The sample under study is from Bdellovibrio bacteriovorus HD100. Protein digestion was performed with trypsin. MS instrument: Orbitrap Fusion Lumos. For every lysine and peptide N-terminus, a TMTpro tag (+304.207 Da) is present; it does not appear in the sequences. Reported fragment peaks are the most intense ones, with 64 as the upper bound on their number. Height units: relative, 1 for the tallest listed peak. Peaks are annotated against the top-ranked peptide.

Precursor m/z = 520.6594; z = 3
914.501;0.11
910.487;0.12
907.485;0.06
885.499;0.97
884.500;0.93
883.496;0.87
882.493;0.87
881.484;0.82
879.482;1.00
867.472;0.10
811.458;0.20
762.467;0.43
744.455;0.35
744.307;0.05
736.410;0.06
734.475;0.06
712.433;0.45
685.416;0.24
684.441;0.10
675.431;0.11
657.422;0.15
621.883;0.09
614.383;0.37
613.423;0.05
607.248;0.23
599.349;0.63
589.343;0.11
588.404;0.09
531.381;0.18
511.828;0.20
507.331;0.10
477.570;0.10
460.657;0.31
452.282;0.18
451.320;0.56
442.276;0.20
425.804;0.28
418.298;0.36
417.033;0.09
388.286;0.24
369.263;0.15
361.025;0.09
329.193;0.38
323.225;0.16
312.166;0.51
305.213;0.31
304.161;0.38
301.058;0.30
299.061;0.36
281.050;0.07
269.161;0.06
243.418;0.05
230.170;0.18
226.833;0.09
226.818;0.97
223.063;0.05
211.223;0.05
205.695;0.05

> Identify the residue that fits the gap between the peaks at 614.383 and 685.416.
Difference 71.033, in line with alanine (A) (residue mass 71.037).

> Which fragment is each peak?
451.320 y1 +K, 614.383 y2 +Y, 685.416 y3 +A, 418.298 b1 +L, 531.381 b2 +L, 588.404 b3 +G, 675.431 b4 +S, 762.467 b5 +S, 657.422 b4-18, 744.455 b5-18, 734.475 a5, 305.213 tag ion

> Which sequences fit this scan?
1. LLGSSIAYK - 0.99

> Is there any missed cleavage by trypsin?
There are none.

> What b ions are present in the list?
b1, b2, b3, b4 and b5.

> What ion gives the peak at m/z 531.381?
The ion b2 accounts for m/z 531.381: the first 2 residues (LL), charge 1+.

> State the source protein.
Transcription-repair-coupling factor (mfd, Q6MGN1), residues 747 to 755.